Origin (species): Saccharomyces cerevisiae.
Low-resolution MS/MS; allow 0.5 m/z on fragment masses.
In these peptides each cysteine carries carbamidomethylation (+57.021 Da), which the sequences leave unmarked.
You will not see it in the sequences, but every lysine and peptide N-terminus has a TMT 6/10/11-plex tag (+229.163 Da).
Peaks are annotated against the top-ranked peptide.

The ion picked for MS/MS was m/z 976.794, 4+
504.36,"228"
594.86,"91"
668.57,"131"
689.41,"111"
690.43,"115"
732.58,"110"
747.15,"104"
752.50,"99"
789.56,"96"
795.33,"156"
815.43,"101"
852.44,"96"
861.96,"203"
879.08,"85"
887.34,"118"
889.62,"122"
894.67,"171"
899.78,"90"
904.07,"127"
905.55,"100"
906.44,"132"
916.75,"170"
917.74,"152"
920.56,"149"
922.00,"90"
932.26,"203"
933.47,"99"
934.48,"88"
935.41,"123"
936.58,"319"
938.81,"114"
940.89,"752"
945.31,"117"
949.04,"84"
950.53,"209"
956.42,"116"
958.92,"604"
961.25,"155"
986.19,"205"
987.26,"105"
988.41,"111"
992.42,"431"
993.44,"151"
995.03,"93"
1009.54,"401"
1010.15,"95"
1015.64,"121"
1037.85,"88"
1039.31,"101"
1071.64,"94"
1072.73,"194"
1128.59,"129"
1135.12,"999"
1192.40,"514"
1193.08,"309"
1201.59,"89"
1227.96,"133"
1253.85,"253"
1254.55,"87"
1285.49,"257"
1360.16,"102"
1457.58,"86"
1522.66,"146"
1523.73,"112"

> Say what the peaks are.
y2 +KQ (504.36), y4 +NA (689.41), y13++ (916.75), y18++ (1192.40), y18+++ (795.33), y19++ +A (1227.96), y20++ +D (1285.49), y21+++ +F (906.44), y24+++ +LPV (1009.54), b4 (732.58), b6 +M(+15.99)L (992.42), b23++ (1522.66), y9-H2O (1128.59), b14-H2O++ (922.00), b6 iso1 (993.44)

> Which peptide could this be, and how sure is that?
M(+15.99)IEIM(+15.99)LPVFDAPQNLVEQAKLTAATNAKQ
Assignment confidence: very strong, 99%

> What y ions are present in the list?
y2, y4, y13, y18, y19, y20, y21 and y24.

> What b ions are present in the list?
b4, b6 and b23.

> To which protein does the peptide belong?
Pyruvate decarboxylase isozyme 1 (PDC1, P06169), residues 535 to 563.